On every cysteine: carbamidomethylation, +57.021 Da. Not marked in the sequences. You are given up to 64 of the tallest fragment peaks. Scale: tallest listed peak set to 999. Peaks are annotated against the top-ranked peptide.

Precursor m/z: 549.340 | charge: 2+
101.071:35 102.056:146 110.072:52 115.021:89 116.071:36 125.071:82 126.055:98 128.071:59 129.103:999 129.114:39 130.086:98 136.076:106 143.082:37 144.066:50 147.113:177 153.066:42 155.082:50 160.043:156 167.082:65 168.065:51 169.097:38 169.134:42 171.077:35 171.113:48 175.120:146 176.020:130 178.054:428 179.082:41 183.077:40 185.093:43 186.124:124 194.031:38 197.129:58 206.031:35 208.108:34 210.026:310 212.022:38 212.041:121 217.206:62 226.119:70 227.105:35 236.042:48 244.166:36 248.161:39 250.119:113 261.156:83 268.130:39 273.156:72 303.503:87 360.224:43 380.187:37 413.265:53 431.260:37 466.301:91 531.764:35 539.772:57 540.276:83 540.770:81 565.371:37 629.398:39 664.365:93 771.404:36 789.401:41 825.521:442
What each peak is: [(129.103, "y1-18"), (130.086, "y1-17"), (147.113, "y1"), (261.156, "y2"), (273.156, "b3"), (360.224, "y3"), (413.265, "y8(2+)"), (431.260, "y4"), (629.398, "y6"), (825.521, "y8")]
Assignment: SGKPVVVAVNK - very strong, 99%
Mods: none | Molecular formula: C49H88N14O14 | Monoisotopic mass: 1096.6604 Da | Share of listed intensity explained: 33% | Cleavages seen: 6 of 10 | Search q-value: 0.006 | Observed mass: 1096.665 Da

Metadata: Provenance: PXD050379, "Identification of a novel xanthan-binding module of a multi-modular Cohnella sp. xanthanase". Species of origin: Cohnella sp. The sample: strain: 56 VKM B-36720; genome: JAZDQE000000000; material: culture supernatant (secretome); extract: in-gel tryptic digest. Proteolysis was carried out with trypsin. Tandem mass spectra were obtained on Q Exactive HF by means of HCD fragmentation.